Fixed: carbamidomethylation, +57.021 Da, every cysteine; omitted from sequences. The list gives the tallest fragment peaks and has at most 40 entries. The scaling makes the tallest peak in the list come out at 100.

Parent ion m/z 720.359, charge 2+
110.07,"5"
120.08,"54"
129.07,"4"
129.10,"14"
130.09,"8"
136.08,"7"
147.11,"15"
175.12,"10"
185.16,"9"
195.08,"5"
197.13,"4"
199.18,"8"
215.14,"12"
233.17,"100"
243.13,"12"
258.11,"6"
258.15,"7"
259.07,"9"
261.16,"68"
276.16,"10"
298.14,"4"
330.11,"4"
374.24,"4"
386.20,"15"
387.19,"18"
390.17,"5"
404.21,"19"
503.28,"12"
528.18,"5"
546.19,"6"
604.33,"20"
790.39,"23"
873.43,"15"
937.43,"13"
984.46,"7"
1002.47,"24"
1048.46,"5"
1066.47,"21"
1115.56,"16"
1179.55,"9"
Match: FLIEM(ox)ADTVQEK, probability 99%
Modifications: oxidation on M5 | Elemental formula: C63H102N14O22S | Monoisotopic mass: 1438.7014 Da | Source protein: Inactive phospholipase C-like protein 1 (PLCL1, Q15111) | Location: 980-991 | Observed mass: 1438.703 Da | Order not shown by the fragments: F1-L2, A6-D7
Marked peaks: y1 = 147.11; y2 = 276.16; y3 = 404.21; y5 = 604.33; y7 = 790.39; y9 = 1066.47; y10 = 1179.55; b2 = 261.16; b3 = 374.24; b4 = 503.28; b8 = 937.43; y1-H2O = 129.10; y1-NH3 = 130.09; y2-H2O = 258.15; y3-H2O = 386.20; y3-NH3 = 387.19; y8-CH4SO = 873.43; y9-CH4SO = 1002.47; y9-H2O = 1048.46; y10-CH4SO = 1115.56; a2 = 233.17; int(IE-CO) = 215.14; int(IE) = 243.13; int(QE) = 258.11; int(IEM(ox)) = 390.17; imm(F) = 120.08

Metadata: Sample species: Homo sapiens. Sample details: clinical group: histologically normal; time: adult; material: frontal cortex; extract: SDS-PAGE gel protein fractionation; method: gel fractionation, LTQ Orbitrap Elite; fraction: 06. Proteolysis was carried out with trypsin. Method used for fragmentation: HCD.